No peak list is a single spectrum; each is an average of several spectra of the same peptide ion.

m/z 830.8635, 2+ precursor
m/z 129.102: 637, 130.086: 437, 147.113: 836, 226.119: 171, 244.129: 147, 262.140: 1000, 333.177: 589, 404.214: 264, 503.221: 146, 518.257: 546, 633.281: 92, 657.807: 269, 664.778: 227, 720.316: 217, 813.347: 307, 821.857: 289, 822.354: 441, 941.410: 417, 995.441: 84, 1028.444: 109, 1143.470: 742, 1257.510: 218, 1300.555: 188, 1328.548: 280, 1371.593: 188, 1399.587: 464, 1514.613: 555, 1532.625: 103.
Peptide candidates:
- GSSDRYFQSDNAADK - 0.99
Mods: none
Chemical formula: C68H101N21O28
Calculated monoisotopic mass: 1659.7125 Da
Organism: Escherichia coli
Stretches of unproven order: G1-D4
Peak assignments: 129.102 [y1-H2O], 130.086 [y1-NH3], 147.113 [y1], 244.129 [y2-H2O], 262.140 [y2], 333.177 [y3], 404.214 [y4], 503.221 [b5], 518.257 [y5], 633.281 [y6], 657.807 [y11(2+)], 664.778 [b12(2+)], 720.316 [y7], 813.347 [b7], 821.857 [prec-H2O(2+)], 822.354 [prec-NH3(2+)], 941.410 [b8], 995.441 [y9], 1028.444 [b9], 1143.470 [b10], 1257.510 [b11], 1300.555 [a12], 1328.548 [b12], 1371.593 [a13], 1399.587 [b13], 1514.613 [b14]

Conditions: The analysed material came from Escherichia coli. Tandem mass spectra were obtained by HCD.